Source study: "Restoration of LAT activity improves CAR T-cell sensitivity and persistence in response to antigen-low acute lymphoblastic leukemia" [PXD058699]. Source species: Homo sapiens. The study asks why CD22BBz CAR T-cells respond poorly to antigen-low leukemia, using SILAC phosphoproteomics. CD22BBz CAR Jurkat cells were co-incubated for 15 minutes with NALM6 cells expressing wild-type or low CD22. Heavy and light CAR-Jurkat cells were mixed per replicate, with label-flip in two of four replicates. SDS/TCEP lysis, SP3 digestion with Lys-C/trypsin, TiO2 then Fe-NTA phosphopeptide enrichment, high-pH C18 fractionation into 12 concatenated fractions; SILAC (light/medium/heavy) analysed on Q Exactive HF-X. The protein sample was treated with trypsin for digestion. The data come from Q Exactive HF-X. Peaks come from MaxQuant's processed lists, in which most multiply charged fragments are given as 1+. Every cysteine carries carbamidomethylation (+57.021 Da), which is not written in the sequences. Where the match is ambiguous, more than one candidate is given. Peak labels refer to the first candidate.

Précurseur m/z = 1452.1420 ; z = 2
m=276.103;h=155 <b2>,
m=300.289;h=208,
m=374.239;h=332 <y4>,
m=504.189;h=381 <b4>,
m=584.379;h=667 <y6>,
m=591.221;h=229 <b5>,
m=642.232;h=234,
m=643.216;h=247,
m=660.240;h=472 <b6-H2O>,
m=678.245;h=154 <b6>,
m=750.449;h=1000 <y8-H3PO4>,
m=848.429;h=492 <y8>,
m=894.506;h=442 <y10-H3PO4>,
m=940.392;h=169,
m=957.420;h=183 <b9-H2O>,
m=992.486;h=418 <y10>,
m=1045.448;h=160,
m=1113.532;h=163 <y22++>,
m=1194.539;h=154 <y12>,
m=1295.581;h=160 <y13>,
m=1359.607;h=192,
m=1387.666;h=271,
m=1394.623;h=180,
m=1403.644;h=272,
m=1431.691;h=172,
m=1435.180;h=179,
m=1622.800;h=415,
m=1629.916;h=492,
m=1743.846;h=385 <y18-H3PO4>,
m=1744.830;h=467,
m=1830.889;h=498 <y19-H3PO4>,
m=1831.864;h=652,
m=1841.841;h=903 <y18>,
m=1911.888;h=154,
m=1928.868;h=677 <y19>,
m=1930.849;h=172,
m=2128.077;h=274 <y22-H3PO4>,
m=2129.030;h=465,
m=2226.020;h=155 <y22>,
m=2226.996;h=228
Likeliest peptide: M[+15.9949]QNNSSPSISPNTSFTSDGSPS[+79.9663]PLGGIK - fairly high, 90%
Formula: C117H188N33O49PS | Calculated monoisotopic mass: 2902.2692 Da | Mass error: +0.1 ppm | Bond coverage: 12 of 27 | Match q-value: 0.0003 | Stretches of unproven order: M1-Q2, P7-I9, P11-F15, S17-D18, G19-S20, P21-S22, P23-L24, G25-K28